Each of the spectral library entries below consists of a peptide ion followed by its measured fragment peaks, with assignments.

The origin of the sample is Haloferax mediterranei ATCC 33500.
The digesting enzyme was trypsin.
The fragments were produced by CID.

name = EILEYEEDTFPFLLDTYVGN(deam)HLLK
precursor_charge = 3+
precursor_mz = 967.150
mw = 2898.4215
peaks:
70.063  199 <imm P>;
72.079  95 <imm V>;
86.095  360 <imm L/I>;
102.053  133;
136.075  169 <imm Y>;
147.112  98 <y1>;
152.049  90;
187.142  73 <y3²⁺>;
215.138  413 <a2>;
217.133  125;
221.126  112;
243.133  1000 <b2>;
338.206  154 <b3-H2O>;
356.216  122 <b3>;
370.203  72;
373.275  102 <y3>;
380.182  82;
394.206  86;
404.139  90;
467.252  191 <b4-H2O>;
485.263  133 <b4>;
493.193  75 <EDTF internal>;
510.338  144 <y4>;
525.206  89;
535.245  135;
648.321  129 <b5>;
682.394  154 <y6>;
776.349  76;
781.458  151 <y7>;
787.176  89;
815.944  167 <y14²⁺>;
856.570  85;
866.692  69;
889.089  70;
889.477  109 <y15²⁺>;
930.154  71;
935.107  72;
939.994  95 <y16²⁺>;
945.880  72;
947.029  67;
947.811  72;
956.641  91;
958.850  77;
962.342  78;
964.391  88;
969.438  81;
977.195  70;
997.511  77 <y17²⁺>;
1002.198  87;
1062.531  95;
1104.466  89 <b9-H2O>;
1126.534  69;
1127.064  95;
1135.969  70;
1160.596  113 <y10>;
1208.100  83 <y20²⁺>;
1209.083  176;
1240.013  77;
1263.598  75 <y21-H2O²⁺>;
1273.099  70;
1273.625  114;
1274.087  69;
1329.648  78;
1630.865  122 <y14>
Estimated probability: 98%